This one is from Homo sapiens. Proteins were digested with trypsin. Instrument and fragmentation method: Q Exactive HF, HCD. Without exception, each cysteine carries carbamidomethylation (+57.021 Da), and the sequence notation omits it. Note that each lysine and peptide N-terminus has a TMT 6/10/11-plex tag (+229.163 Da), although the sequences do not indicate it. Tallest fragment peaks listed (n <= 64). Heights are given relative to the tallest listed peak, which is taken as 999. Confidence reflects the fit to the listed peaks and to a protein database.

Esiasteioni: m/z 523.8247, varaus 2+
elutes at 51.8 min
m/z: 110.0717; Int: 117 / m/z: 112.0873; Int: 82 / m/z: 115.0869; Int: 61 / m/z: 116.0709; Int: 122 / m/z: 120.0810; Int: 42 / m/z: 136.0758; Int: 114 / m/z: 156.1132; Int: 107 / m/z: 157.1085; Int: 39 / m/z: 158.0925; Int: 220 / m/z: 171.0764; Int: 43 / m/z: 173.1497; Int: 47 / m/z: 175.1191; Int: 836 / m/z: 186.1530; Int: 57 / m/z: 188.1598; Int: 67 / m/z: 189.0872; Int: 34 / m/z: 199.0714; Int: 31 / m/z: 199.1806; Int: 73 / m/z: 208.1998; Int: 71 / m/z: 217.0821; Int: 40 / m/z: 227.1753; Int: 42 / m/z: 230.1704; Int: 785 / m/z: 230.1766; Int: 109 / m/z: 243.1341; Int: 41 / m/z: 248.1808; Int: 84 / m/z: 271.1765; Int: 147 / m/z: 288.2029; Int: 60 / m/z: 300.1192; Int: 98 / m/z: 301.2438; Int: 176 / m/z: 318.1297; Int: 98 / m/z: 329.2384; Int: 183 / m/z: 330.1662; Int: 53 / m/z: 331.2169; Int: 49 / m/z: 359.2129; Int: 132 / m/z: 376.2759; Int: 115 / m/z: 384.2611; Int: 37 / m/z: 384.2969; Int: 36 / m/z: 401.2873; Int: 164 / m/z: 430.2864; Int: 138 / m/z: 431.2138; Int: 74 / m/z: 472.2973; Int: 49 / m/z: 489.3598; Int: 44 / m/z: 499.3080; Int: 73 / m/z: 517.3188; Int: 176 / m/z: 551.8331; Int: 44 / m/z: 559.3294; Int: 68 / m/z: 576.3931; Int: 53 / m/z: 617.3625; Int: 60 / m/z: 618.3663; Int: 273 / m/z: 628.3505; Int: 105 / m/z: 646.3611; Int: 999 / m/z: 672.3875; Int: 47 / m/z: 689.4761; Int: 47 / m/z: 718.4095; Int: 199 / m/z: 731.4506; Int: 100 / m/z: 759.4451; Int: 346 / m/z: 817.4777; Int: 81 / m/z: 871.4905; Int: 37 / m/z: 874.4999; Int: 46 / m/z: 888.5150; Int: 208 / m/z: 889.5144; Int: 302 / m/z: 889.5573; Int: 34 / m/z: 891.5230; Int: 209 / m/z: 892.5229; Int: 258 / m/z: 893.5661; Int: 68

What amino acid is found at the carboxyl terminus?
R, arginine.

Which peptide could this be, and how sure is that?
- VTSELLR, probability 99%

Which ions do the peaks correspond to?
b4 = 646.3611; y1 = 175.1191; whole tag = 230.1704; b5 = 759.4451; a4 = 618.3663; y1-NH3 = 158.0925; y6 = 718.4095; b1 = 329.2384; a1 = 301.2438; b3 = 517.3188; y3 = 401.2873; y2-NH3 = 271.1765; b2 = 430.2864; b4-H2O = 628.3505; a5 = 731.4506; internal TSE-H2O = 300.1192; internal TSE = 318.1297; imm. R-NH3 = 112.0873; internal TSEL = 431.2138; b3-H2O = 499.3080; internal LL-CO = 199.1806; y2 = 288.2029; y5 = 617.3625; internal SEL = 330.1662; internal TS-H2O = 171.0764; internal LL = 227.1753; internal EL = 243.1341; internal SE = 217.0821; y1-H2O = 157.1085; y3-NH3 = 384.2611; internal TS = 189.0872; internal SE-H2O = 199.0714

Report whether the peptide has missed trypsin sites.
None.

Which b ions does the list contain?
b1, b2, b3, b4 and b5.

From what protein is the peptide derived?
Xaa-Pro aminopeptidase 1 (XPNPEP1, Q9NQW7), residues 5 to 11 (other genes whose proteins hold it: 1).

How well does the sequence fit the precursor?
The mass error is +1.3 ppm, as the calculated m/z is 523.8240.